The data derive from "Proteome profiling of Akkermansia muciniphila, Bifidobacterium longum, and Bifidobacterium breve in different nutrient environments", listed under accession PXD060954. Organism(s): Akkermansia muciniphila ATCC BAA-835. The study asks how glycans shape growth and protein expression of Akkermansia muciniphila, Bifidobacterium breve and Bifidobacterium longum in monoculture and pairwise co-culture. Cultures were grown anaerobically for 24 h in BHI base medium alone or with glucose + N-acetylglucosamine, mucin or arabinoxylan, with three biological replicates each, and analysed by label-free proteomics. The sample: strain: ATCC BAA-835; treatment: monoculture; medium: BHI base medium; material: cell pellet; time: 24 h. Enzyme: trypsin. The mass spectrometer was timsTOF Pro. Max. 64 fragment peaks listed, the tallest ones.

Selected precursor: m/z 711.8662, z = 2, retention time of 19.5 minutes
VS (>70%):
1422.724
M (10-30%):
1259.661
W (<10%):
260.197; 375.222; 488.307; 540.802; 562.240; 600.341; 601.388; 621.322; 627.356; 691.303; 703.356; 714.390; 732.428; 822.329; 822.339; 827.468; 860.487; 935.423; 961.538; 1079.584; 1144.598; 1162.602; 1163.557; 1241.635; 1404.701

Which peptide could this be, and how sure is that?
YPSNTQMLLDLK (prob. 99%)

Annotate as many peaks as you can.
260.197 [y2]; 375.222 [y3]; 488.307 [y4]; 601.388 [y5]; 621.322 [y11-H2O(2+)]; 691.303 [b6]; 703.356 [p-NH3(2+)]; 732.428 [y6]; 822.339 [b7]; 860.487 [y7]; 935.423 [b8]; 961.538 [y8]; 1144.598 [y10-H2O]; 1162.602 [y10]; 1241.635 [y11-H2O]; 1259.661 [y11]; 1422.724 [p]

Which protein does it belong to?
Transcription termination factor Rho (rho, B2UQ10), residues 645 to 656.

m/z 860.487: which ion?
m/z 860.487 = y7; the last 7 residues (QMLLDLK), charge 1+.